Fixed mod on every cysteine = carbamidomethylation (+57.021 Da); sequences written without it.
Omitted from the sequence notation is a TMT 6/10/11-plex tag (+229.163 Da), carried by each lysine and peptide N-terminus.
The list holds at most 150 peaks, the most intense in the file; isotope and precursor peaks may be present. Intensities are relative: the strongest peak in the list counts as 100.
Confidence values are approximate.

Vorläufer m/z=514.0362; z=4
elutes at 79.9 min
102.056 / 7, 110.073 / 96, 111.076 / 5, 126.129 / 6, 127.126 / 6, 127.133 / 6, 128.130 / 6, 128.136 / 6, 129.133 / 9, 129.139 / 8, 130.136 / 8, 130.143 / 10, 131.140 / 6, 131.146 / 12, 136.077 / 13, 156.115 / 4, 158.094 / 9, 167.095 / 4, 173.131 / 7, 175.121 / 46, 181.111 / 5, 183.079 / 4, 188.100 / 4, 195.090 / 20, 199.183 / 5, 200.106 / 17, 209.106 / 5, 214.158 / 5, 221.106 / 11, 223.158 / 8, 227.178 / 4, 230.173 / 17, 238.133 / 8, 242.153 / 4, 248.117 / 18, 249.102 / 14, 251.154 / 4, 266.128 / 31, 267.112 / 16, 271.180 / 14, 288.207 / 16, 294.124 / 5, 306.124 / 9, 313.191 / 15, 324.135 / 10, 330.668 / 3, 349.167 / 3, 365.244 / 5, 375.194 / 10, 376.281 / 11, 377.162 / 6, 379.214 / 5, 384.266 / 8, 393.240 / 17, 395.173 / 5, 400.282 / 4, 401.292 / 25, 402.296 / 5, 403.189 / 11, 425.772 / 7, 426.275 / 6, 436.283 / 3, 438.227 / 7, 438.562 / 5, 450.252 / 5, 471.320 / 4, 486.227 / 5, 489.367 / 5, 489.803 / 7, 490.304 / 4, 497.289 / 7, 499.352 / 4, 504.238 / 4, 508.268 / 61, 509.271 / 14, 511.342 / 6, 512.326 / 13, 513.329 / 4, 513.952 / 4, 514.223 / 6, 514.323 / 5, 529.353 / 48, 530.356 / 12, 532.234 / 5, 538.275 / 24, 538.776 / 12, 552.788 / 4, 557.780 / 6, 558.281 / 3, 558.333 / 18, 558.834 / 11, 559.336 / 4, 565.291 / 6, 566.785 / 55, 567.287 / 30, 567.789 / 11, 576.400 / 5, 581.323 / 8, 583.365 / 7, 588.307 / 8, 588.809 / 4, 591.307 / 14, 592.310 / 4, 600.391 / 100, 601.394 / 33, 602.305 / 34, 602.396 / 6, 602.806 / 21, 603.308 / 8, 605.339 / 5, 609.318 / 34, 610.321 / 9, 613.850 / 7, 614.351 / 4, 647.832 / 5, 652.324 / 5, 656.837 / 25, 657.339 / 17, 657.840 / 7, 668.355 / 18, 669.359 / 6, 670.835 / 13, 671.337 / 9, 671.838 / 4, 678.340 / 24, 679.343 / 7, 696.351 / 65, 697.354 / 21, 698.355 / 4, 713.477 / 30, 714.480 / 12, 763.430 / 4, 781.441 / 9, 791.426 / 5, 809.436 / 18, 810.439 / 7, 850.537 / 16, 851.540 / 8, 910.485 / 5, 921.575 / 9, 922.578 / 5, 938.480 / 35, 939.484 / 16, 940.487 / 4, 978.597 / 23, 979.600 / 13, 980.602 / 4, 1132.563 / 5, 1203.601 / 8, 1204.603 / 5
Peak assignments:
175.121 y1 +R
288.207 y2 +L
401.292 y3 +L
529.353 y4 +Q
600.391 y5 +A
713.477 y6 +I
850.537 y7 +H
425.772 y7++
921.575 y8 +A
978.597 y9 +G
489.803 y9++
558.333 y10++ +H
393.240 b1 +Y
508.268 b2 +D
609.318 b3 +T
696.351 b4 +S
809.436 b5 +I
938.480 b6 +E
538.275 b7++ +H
1132.563 b8 +G
566.785 b8++
1203.601 b9 +A
602.305 b9++
670.835 b10++ +H
158.094 y1-NH3
271.180 y2-NH3
384.266 y3-NH3
511.342 y4-H2O
512.326 y4-NH3
583.365 y5-NH3
613.850 y11-H2O++
591.307 b3-H2O
678.340 b4-H2O
791.426 b5-H2O
557.780 b8-H2O++
365.244 a1
581.323 a3
668.355 a4
781.441 a5
910.485 a6
167.095 internal-HG-CO
181.111 internal-AH-CO
195.090 internal-HG
199.183 internal-LL-CO
200.106 internal-AQ
209.106 internal-AH
214.158 internal-QL-CO
223.158 internal-HI-CO
227.178 internal-LL
242.153 internal-QL
249.102 internal-EH-H2O
251.154 internal-HI
266.128 internal-HGA
267.112 internal-EH
306.124 internal-EHG-H2O
313.191 internal-IAQ
324.135 internal-EHG
379.214 internal-GAHI
395.173 internal-EHGA
403.189 internal-HGAH
426.275 internal-IAQL
450.252 internal-HIAQ
102.056 imm E
110.073 imm H
136.077 imm Y
230.173 cleaved tag
126.129 tag reporter
127.126 tag reporter
127.133 tag reporter
128.130 tag reporter
128.136 tag reporter
129.133 tag reporter
129.139 tag reporter
130.136 tag reporter
130.143 tag reporter
131.140 tag reporter
131.146 tag reporter
111.076 imm H iso1
402.296 y3 iso1
490.304 y9++ iso1
509.271 b2 iso1
513.329 y4-NH3 iso1
530.356 y4 iso1
538.776 b7++ iso1
558.281 b8-H2O++ iso1
558.834 y10++ iso1
559.336 y10++ iso2
567.287 b8++ iso1
567.789 b8++ iso2
592.310 b3-H2O iso1
601.394 y5 iso1
602.396 y5 iso2
602.806 b9++ iso1
603.308 b9++ iso2
610.321 b3 iso1
614.351 y11-H2O++ iso1
669.359 a4 iso1
671.337 b10++ iso1
671.838 b10++ iso2
679.343 b4-H2O iso1
697.354 b4 iso1
698.355 b4 iso2
714.480 y6 iso1
810.439 b5 iso1
851.540 y7 iso1
922.578 y8 iso1
939.484 b6 iso1
940.487 b6 iso2
979.600 y9 iso1
980.602 y9 iso2
1204.603 b9 iso1
Top candidate: YDTSIEHGAHIAQLLR 0.99
Mods: only the fixed ones
Calculated monoisotopic mass: 2052.0955 Da
Cleavages seen: 15 of 15
Protein match: Ribosome-binding factor A (rbfA, B8FR05)
Protein positions: 94-109

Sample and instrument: The material is from Desulfitobacterium hafniense DCB-2. Digestion protease: trypsin. The instrument was Orbitrap Fusion Lumos, and the fragmentation method was HCD.